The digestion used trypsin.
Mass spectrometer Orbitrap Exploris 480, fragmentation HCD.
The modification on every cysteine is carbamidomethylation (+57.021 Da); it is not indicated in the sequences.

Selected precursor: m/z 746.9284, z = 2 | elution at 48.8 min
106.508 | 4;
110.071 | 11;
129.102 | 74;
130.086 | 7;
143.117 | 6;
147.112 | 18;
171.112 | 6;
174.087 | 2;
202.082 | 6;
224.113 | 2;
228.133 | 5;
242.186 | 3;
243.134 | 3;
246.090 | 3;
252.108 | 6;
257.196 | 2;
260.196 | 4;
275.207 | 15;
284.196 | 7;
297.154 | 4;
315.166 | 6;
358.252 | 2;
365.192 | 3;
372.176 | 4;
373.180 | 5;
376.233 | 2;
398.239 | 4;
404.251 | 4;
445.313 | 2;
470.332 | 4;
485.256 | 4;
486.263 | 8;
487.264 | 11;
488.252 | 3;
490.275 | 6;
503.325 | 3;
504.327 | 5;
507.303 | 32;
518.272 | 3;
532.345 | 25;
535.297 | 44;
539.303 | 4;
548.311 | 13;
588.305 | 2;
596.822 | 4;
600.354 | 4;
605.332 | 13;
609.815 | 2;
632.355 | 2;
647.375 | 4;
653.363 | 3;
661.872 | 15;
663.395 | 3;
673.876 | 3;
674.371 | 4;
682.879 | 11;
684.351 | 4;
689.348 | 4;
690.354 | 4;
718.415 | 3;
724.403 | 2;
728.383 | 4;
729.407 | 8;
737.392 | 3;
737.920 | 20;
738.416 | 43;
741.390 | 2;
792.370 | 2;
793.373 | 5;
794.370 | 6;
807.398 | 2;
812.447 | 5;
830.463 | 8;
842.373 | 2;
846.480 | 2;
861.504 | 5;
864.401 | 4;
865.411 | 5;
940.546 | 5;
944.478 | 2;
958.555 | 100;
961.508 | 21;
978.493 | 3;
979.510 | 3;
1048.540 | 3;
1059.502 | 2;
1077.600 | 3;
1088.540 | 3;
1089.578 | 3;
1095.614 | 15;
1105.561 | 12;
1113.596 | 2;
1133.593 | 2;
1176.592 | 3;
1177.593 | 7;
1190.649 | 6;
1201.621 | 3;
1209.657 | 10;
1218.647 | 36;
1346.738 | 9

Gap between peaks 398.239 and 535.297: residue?
Gap of 137.058 observed, consistent with residue mass 137.059 for histidine (H).

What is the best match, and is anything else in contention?
1) GLLNHPLTDSGLKK (99%)

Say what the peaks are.
147.112 y1; 275.207 y2; 445.313 y4; 532.345 y5; 647.375 y6; 861.504 y8; 958.555 y9; 1095.614 y10; 548.311 y10^2; 1209.657 y11; 605.332 y11^2; 661.872 y12^2; 718.415 y13^2; 171.112 b2; 284.196 b3; 398.239 b4; 535.297 b5; 632.355 b6; 846.480 b8; 961.508 b9; 1048.540 b10; 1105.561 b11; 1218.647 b12; 1346.738 b13; 673.876 b13^2; 129.102 y1-18; 130.086 y1-17; 257.196 y2-18; 940.546 y9-18; 1077.600 y10-18; 539.303 y10-18^2; 596.822 y11-17^2; 653.363 y12-17^2; 518.272 b5-17; 944.478 b9-17; 1088.540 b11-17; 1201.621 b12-17; 143.117 a2; 507.303 a5; 1190.649 a12; 737.920 prec-18^2; 738.416 prec-17^2; 224.113 int(NH-28); 228.133 int(LN); 242.186 int(LK); 252.108 int(NH); 365.192 int(LNH); 110.071 imm(H)

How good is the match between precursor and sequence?
The error is +0.9 ppm, given a calculated m/z of 746.9277.

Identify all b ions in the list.
b2, b3, b4, b5, b6, b8, b9, b10, b11, b12 and b13.